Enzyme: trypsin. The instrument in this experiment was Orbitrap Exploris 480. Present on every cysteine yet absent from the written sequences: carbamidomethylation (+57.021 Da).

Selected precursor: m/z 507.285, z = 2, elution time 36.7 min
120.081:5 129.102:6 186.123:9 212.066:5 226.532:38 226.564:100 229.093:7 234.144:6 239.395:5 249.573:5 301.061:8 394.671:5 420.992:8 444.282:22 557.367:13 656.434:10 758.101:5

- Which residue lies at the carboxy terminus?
  K (lysine).

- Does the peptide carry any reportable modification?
  No, there is none to report.

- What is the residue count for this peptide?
  A total of 9 residues.

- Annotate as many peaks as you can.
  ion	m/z
y2 +SK	234.144
y4 +PI	444.282
y5 +L	557.367
y6 +V	656.434
b2 +NN	229.093
y1-H2O	129.102
b2-NH3	212.066

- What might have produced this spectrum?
  * NNEVLPISK (very high)

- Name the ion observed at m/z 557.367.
  The peak at m/z 557.367 belongs to y5, i.e. the last 5 residues (LPISK), charge 1+.